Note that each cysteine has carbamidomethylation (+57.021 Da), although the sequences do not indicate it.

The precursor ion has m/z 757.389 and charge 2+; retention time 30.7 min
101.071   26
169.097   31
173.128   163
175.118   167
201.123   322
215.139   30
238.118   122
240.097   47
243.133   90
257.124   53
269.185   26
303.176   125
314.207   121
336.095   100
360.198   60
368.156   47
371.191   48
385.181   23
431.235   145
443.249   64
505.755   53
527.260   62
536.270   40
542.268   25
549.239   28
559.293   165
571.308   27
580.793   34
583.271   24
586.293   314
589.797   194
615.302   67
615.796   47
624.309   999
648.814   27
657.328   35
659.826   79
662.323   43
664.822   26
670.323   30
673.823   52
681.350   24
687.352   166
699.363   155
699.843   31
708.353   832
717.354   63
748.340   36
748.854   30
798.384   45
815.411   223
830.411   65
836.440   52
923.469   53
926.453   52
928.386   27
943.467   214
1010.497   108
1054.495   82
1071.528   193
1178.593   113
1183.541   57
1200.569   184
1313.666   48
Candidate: SLLEQQQQQQQR [very high]
Mods: none; Chemical formula: C61H104N22O23; Calculated mass: 1512.7645 Da; Backbone bonds with an ion: 10 of 11; Protein match: Myb-like domain-containing protein (AXG93_1163s1120, A0A176VWE5); Species: Marchantia polymorpha; Measured neutral mass: 1512.763 Da; Stretches of unproven order: S1-L2
Peak identities:
y1: 175.118
y2: 303.176
y3: 431.235
y4: 559.293
y5: 687.352
y6: 815.411
y7: 943.467
y8: 1071.528
y8^2+: 536.270
y9: 1200.569
y10^2+: 657.328
b2: 201.123
b3: 314.207
b4: 443.249
b5: 571.308
b6: 699.363
y4-17: 542.268
y5-17: 670.323
y6-17: 798.384
y8-17: 1054.495
y9-17: 1183.541
y10-17^2+: 648.814
b6-18: 681.350
a2: 173.128
LE-28 internal: 215.139
LE internal: 243.133
QQ internal: 257.124
LEQ internal: 371.191
QQQ internal: 385.181
Q immonium: 101.071

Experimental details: The sample was sourced from Marchantia polymorpha. Sample details: run type: fraction series; material: thallus with rhizoids; pooled conditions: Tak-1, Tak-2, Mpfer-1, Mpmri-1; extract: strong cation exchange fractionation; fraction: SCX fraction 5. Peptides were generated by digestion with trypsin. Tandem mass spectra were obtained on Q Exactive Plus by means of HCD fragmentation.